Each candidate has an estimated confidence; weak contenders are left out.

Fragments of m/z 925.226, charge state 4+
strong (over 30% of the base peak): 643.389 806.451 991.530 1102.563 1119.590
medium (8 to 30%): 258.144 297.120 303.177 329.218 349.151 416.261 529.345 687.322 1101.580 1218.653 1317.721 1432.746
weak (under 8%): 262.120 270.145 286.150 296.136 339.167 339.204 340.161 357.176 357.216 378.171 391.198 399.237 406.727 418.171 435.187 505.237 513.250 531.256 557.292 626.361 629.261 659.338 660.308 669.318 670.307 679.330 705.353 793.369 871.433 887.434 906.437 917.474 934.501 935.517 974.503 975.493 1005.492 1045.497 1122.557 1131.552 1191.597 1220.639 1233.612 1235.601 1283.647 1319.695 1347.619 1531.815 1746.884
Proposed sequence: SIGVSNFSLDQLKEANKDGYVDVVQGQYNLIQR
How sure: 0.90
Modifications: none
Chemical formula: C162H257N45O54
Monoisotopic mass: 3696.8748 Da
Matched intensity: 77%
Neutral mass: 3696.875 Da
Order taken from the database: S1-G3, S5-F7, S8-Y20, Q32-R33
Assignments: 303.177 (y2) | 416.261 (y3) | 529.345 (y4) | 643.389 (y5) | 806.451 (y6) | 934.501 (y7) | 991.530 (y8) | 1119.590 (y9) | 1218.653 (y10) | 1317.721 (y11) | 1432.746 (y12) | 1531.815 (y13) | 258.144 (b3) | 357.216 (b4) | 705.353 (b7) | 286.150 (y2-17) | 399.237 (y3-17) | 626.361 (y5-17) | 917.474 (y7-17) | 974.503 (y8-17) | 1102.563 (y9-17) | 339.204 (b4-18) | 329.218 (a4) | 262.120 (int(NF)) | 349.151 (int(SNF)) | 357.176 (int(LDQ)) | 391.198 (int(YNL)) | 435.187 (int(DGYV))

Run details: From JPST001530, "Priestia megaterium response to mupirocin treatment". The biological material was derived from Priestia megaterium NBRC 15308 = ATCC 14581. The sample: strain: NBRC 15308 (ATCC 14581). The protease used was trypsin. Analysis was carried out on Q Exactive.